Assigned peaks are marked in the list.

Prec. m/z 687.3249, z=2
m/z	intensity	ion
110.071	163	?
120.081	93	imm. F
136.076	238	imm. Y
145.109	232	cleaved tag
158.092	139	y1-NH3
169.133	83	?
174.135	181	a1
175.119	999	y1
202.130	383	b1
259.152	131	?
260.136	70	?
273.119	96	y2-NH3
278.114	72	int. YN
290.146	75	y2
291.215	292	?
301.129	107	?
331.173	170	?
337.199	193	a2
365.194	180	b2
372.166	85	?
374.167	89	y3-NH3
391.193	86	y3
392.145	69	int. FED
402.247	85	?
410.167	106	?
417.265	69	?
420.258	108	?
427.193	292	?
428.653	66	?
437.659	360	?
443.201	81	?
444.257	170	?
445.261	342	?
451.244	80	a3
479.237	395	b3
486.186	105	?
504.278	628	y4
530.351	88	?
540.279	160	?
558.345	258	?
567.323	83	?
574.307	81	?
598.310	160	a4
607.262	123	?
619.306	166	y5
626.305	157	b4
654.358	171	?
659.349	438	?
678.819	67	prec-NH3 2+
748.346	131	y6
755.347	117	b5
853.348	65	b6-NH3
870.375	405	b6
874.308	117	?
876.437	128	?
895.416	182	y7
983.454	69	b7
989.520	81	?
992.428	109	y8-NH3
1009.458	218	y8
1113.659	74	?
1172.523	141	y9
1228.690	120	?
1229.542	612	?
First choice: [+144.1021]-GYNFEDLTDR, probability 0.99
Modified residues: an iTRAQ 4-plex tag on the N-terminus
Share of listed intensity explained: 53%
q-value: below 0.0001
Protein match: WD repeat-containing protein 26 (Wdr26, Q8C6G8)
Measured neutral mass: 1372.635 Da
Order taken from the database: none

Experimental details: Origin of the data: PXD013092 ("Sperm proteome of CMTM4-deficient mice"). Sampled organism(s): Mus musculus. Sample conditions: material: sperm; itraq mix: Cmtm4 knockout and wild type. The protein sample was treated with trypsin for digestion. Instrument used: Q Exactive.